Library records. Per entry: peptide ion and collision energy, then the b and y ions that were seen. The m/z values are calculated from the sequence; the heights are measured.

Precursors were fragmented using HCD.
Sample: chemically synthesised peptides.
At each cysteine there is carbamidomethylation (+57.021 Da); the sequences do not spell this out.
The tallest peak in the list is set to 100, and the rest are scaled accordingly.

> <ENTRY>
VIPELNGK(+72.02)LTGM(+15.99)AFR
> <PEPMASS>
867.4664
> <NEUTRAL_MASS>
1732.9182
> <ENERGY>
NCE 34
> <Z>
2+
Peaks
- 175.119 (Intensität 100) = y1
- 811.413 (Intensität 63) = y7
- 1182.594 (Intensität 53) = y10
- 698.329 (Intensität 48) = y6
- 1068.551 (Intensität 39) = y9
- 597.281 (Intensität 30) = y5
- 1521.773 (Intensität 30) = y13
- 1295.678 (Intensität 29) = y11
- 761.390 (Intensität 24) = y13(2+)
- 393.224 (Intensität 18) = y3
- 213.160 (Intensität 17) = b2
- 1424.720 (Intensität 14) = y12
- 322.187 (Intensität 10) = y2
- 1011.529 (Intensität 10) = y8

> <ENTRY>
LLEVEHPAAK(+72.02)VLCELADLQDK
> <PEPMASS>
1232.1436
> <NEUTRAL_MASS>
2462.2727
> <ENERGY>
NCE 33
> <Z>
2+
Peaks
- 721.388 (Intensität 100) = b6
- 1259.699 (Intensität 64) = b11
- 1160.631 (Intensität 64) = b10
- 356.218 (Intensität 63) = b3
- 503.282 (Intensität 59) = y4
- 618.309 (Intensität 51) = y5
- 227.175 (Intensität 47) = b2
- 931.473 (Intensität 42) = y8
- 147.113 (Intensität 42) = y1
- 262.140 (Intensität 37) = y2
- 689.346 (Intensität 37) = y6
- 1372.783 (Intensität 34) = b12
- 390.198 (Intensität 33) = y3
- 584.329 (Intensität 31) = b5
- 960.515 (Intensität 27) = b9
- 802.430 (Intensität 25) = y7
- 889.478 (Intensität 24) = b8
- 630.353 (Intensität 21) = b11(2+)
- 455.286 (Intensität 18) = b4
- 580.819 (Intensität 9) = b10(2+)

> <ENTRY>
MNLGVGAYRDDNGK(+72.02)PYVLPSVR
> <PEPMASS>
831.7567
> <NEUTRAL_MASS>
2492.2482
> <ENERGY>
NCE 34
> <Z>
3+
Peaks
- 930.541 (Intensität 100) = y8
- 990.003 (Intensität 36) = y17(2+)
- 175.119 (Intensität 36) = y1
- 246.091 (Intensität 33) = b2
- 1068.048 (Intensität 27) = y19(2+)
- 458.272 (Intensität 21) = y4
- 670.425 (Intensität 17) = y6
- 571.356 (Intensität 16) = y5
- 961.492 (Intensität 12) = y16(2+)
- 833.488 (Intensität 12) = y7
- 1124.590 (Intensität 12) = y20(2+)
- 1563.722 (Intensität 10) = b14
- 1363.606 (Intensität 9) = b13
- 962.488 (Intensität 7) = b9
- 1039.537 (Intensität 7) = y18(2+)
- 925.973 (Intensität 6) = y15(2+)
- 359.175 (Intensität 6) = b3
- 1301.721 (Intensität 5) = y11
- 465.774 (Intensität 5) = y8(2+)
- 416.196 (Intensität 4) = b4
- 1192.542 (Intensität 4) = b11
- 1181.611 (Intensität 4) = y21(2+)
- 1306.584 (Intensität 2) = b12
- 572.286 (Intensität 2) = b6

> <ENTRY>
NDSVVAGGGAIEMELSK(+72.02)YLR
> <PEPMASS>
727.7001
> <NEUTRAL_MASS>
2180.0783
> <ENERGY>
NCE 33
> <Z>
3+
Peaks
- 738.414 (Intensität 100) = y5
- 851.499 (Intensität 71) = y6
- 1111.582 (Intensität 69) = y8
- 1240.624 (Intensität 62) = y9
- 980.541 (Intensität 61) = y7
- 175.119 (Intensität 53) = y1
- 451.266 (Intensität 39) = y3
- 651.382 (Intensität 37) = y4
- 230.077 (Intensität 31) = b2
- 288.203 (Intensität 24) = y2
- 1353.708 (Intensität 23) = y10
- 416.178 (Intensität 21) = b4
- 828.385 (Intensität 15) = b10
- 317.109 (Intensität 14) = b3
- 515.246 (Intensität 11) = b5
- 757.348 (Intensität 9) = b9
- 941.469 (Intensität 8) = b11
- 1070.511 (Intensität 7) = b12
- 1595.810 (Intensität 7) = y14

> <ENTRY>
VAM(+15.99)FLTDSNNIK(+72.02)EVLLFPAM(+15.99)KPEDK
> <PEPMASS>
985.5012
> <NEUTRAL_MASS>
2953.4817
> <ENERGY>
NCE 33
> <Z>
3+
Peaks
- 931.455 (Intensität 100) = y8
- 318.148 (Intensität 47) = b3
- 1078.524 (Intensität 44) = y9
- 488.235 (Intensität 35) = y4
- 1191.608 (Intensität 27) = y10
- 1304.692 (Intensität 21) = y11
- 171.113 (Intensität 17) = b2
- 465.217 (Intensität 14) = b4
- 1222.577 (Intensität 13) = b11
- 578.301 (Intensität 13) = b5
- 616.330 (Intensität 11) = y5
- 1403.760 (Intensität 10) = y12
- 763.365 (Intensität 10) = y6
- 466.231 (Intensität 9) = y8(2+)
- 1732.919 (Intensität 9) = y14
- 262.140 (Intensität 9) = y2
- 147.113 (Intensität 8) = y1
- 1532.803 (Intensität 8) = y13
- 1109.493 (Intensität 8) = b10
- 834.403 (Intensität 6) = y7
- 1189.101 (Intensität 5) = y20(2+)
- 539.766 (Intensität 4) = y9(2+)
- 1138.578 (Intensität 3) = y19(2+)
- 679.348 (Intensität 3) = b6
- 711.850 (Intensität 3) = b12(2+)

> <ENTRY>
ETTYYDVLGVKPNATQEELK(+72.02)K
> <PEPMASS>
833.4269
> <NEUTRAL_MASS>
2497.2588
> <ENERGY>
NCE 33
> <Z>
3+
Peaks
- 1229.637 (Intensität 100) = y10
- 1002.536 (Intensität 51) = y17(2+)
- 347.229 (Intensität 30) = y2
- 921.004 (Intensität 28) = y16(2+)
- 679.370 (Intensität 25) = y11(2+)
- 813.957 (Intensität 25) = y14(2+)
- 147.113 (Intensität 22) = y1
- 757.415 (Intensität 22) = y13(2+)
- 863.491 (Intensität 20) = y15(2+)
- 1357.732 (Intensität 19) = y11
- 460.313 (Intensität 13) = y3
- 1513.822 (Intensität 13) = y13
- 947.504 (Intensität 13) = y7
- 615.322 (Intensität 12) = y10(2+)
- 1134.592 (Intensität 11) = y19(2+)
- 1084.068 (Intensität 11) = y18(2+)
- 718.398 (Intensität 8) = y5
- 1132.584 (Intensität 8) = y9
- 231.098 (Intensität 8) = b2
- 1018.542 (Intensität 7) = y8
- 589.356 (Intensität 4) = y4
- 332.145 (Intensität 4) = b3
- 1456.801 (Intensität 4) = y12
- 1626.906 (Intensität 3) = y14

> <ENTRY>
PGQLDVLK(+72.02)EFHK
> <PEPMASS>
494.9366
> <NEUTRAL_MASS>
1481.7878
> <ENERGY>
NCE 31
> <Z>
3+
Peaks
- 147.113 (Intensität 100) = y1
- 511.251 (Intensität 89) = b5
- 760.399 (Intensität 68) = y5
- 283.140 (Intensität 64) = b3
- 873.483 (Intensität 48) = y6
- 610.320 (Intensität 44) = b6
- 437.245 (Intensität 37) = y6(2+)
- 155.081 (Intensität 34) = b2
- 560.283 (Intensität 31) = y4
- 396.224 (Intensität 30) = b4
- 431.240 (Intensität 27) = y3
- 380.703 (Intensität 24) = y5(2+)
- 486.779 (Intensität 21) = y7(2+)
- 723.404 (Intensität 18) = b7
- 600.835 (Intensität 16) = y9(2+)
- 1087.578 (Intensität 16) = y8
- 693.375 (Intensität 13) = y11(2+)
- 1200.662 (Intensität 9) = y9
- 972.551 (Intensität 7) = y7
- 544.293 (Intensität 6) = y8(2+)
- 668.848 (Intensität 4) = b11(2+)

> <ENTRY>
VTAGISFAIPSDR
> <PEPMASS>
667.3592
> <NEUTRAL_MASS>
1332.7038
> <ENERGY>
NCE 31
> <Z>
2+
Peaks
- 892.452 (Intensität 100) = y8
- 474.231 (Intensität 75) = y4
- 329.182 (Intensität 39) = b4
- 587.315 (Intensität 30) = y5
- 805.420 (Intensität 26) = y7
- 201.123 (Intensität 25) = b2
- 1062.558 (Intensität 23) = y10
- 175.119 (Intensität 23) = y1
- 1133.595 (Intensität 22) = y11
- 658.352 (Intensität 17) = y6
- 1005.536 (Intensität 10) = y9
- 860.488 (Intensität 8) = b9
- 272.160 (Intensität 7) = b3
- 442.266 (Intensität 6) = b5
- 747.404 (Intensität 4) = b8
- 377.178 (Intensität 2) = y3
- 1234.643 (Intensität 2) = y12
- 290.146 (Intensität 1) = y2

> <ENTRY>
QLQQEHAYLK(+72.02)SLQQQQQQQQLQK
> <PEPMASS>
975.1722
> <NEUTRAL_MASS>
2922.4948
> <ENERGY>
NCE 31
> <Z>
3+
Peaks
- 147.113 (Intensität 100) = y1
- 388.255 (Intensität 56) = y3
- 772.431 (Intensität 44) = y6
- 644.373 (Intensität 42) = y5
- 1028.548 (Intensität 39) = y8
- 242.150 (Intensität 38) = b2
- 1111.553 (Intensität 37) = b9
- 1156.607 (Intensität 36) = y9
- 900.490 (Intensität 35) = y7
- 275.171 (Intensität 31) = y2
- 1140.572 (Intensität 26) = b18(2+)
- 1284.666 (Intensität 25) = y10
- 498.267 (Intensität 23) = b4
- 884.455 (Intensität 21) = b14(2+)
- 764.369 (Intensität 20) = b6
- 998.469 (Intensität 20) = b8
- 516.314 (Intensität 20) = y4
- 642.836 (Intensität 17) = y10(2+)
- 835.406 (Intensität 15) = b7
- 699.854 (Intensität 12) = b11(2+)
- 1311.669 (Intensität 12) = b10
- 1398.701 (Intensität 9) = b11
- 370.208 (Intensität 8) = b3
- 1511.785 (Intensität 8) = b12
- 656.338 (Intensität 8) = b10(2+)
- 1012.513 (Intensität 6) = b16(2+)
- 756.396 (Intensität 5) = b12(2+)
- 1268.631 (Intensität 5) = b20(2+)
- 1076.543 (Intensität 4) = b17(2+)
- 1612.840 (Intensität 3) = y13
- 1277.654 (Intensität 3) = y20(2+)
- 138.089 (Intensität 2) = y2(2+)
- 1412.724 (Intensität 2) = y11

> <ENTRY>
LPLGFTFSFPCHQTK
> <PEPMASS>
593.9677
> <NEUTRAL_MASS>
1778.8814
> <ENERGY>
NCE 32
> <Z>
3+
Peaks
- 770.361 (Intensität 100) = y6
- 385.684 (Intensität 35) = y6(2+)
- 211.144 (Intensität 28) = b2
- 917.430 (Intensität 26) = y7
- 728.838 (Intensität 22) = y12(2+)
- 1004.462 (Intensität 17) = y8
- 513.278 (Intensität 14) = y4
- 576.269 (Intensität 13) = y9(2+)
- 147.113 (Intensität 13) = y1
- 1151.530 (Intensität 12) = y9
- 673.309 (Intensität 11) = y5
- 626.793 (Intensität 10) = y10(2+)
- 629.366 (Intensität 10) = b6
- 248.160 (Intensität 10) = y2
- 459.219 (Intensität 6) = y7(2+)
- 376.219 (Intensität 6) = y3
- 324.228 (Intensität 6) = b3
- 337.158 (Intensität 5) = y5(2+)
- 502.735 (Intensität 3) = y8(2+)
- 776.434 (Intensität 3) = b7
- 1456.668 (Intensität 3) = y12
- 785.380 (Intensität 2) = y13(2+)
- 700.327 (Intensität 2) = y11(2+)
- 528.318 (Intensität 1) = b5
- 1010.535 (Intensität 1) = b9
- 833.906 (Intensität 1) = y14(2+)
- 863.466 (Intensität 1) = b8
- 1252.578 (Intensität 1) = y10

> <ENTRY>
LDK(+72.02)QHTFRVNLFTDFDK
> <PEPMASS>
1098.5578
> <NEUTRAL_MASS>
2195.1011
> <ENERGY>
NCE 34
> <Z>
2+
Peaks
- 1098.547 (Intensität 100) = y9
- 625.283 (Intensität 32) = y5
- 524.235 (Intensität 24) = y4
- 409.208 (Intensität 24) = y3
- 772.351 (Intensität 19) = y6
- 885.435 (Intensität 13) = y7
- 147.113 (Intensität 10) = y1
- 262.140 (Intensität 8) = y2
- 999.478 (Intensität 6) = y8
- 557.293 (Intensität 2) = b4

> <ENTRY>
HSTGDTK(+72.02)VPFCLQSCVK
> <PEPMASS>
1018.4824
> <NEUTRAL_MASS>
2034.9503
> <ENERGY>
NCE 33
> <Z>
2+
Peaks
- 898.427 (Intensität 100) = b8
- 225.098 (Intensität 51) = b2
- 799.358 (Intensität 39) = b7
- 498.194 (Intensität 22) = b5
- 147.113 (Intensität 11) = y1
- 1142.548 (Intensität 9) = b10
- 246.181 (Intensität 8) = y2
- 599.242 (Intensität 8) = b6

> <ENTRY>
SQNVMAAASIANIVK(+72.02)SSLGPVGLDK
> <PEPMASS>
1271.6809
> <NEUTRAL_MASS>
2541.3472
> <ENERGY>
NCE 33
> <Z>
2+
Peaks
- 685.388 (Intensität 100) = y7
- 972.536 (Intensität 78) = y10
- 216.098 (Intensität 66) = b2
- 429.209 (Intensität 52) = b4
- 628.366 (Intensität 52) = y6
- 432.245 (Intensität 51) = y4
- 1172.652 (Intensität 48) = y11
- 330.141 (Intensität 42) = b3
- 1569.885 (Intensität 38) = y15
- 885.504 (Intensität 38) = y9
- 798.472 (Intensität 37) = y8
- 1271.721 (Intensität 34) = y12
- 262.140 (Intensität 25) = y2
- 631.287 (Intensität 24) = b6

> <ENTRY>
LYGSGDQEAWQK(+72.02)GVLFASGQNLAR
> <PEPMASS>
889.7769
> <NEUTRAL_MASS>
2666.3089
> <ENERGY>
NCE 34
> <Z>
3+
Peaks
- 963.501 (Intensität 100) = y9
- 816.432 (Intensität 78) = y8
- 1076.585 (Intensität 70) = y10
- 745.395 (Intensität 66) = y7
- 658.363 (Intensität 38) = y6
- 1232.675 (Intensität 35) = y12
- 175.119 (Intensität 32) = y1
- 921.395 (Intensität 14) = b9
- 1235.533 (Intensität 14) = b11
- 1107.474 (Intensität 10) = b10
- 1432.791 (Intensität 10) = y13
- 1175.653 (Intensität 9) = y11
- 473.283 (Intensität 9) = y4
- 246.156 (Intensität 8) = y2
- 850.358 (Intensität 7) = b8
- 277.155 (Intensität 7) = b2
- 718.328 (Intensität 7) = b12(2+)
- 359.240 (Intensität 6) = y3
- 601.342 (Intensität 6) = y5
- 1492.670 (Intensität 5) = b13
- 746.839 (Intensität 4) = b13(2+)
- 1435.649 (Intensität 3) = b12
- 334.176 (Intensität 3) = b3
- 593.257 (Intensität 3) = b6
- 721.315 (Intensität 2) = b7
- 421.208 (Intensität 2) = b4
- 1560.849 (Intensität 2) = y14
- 482.254 (Intensität 1) = y9(2+)
- 373.201 (Intensität 1) = y7(2+)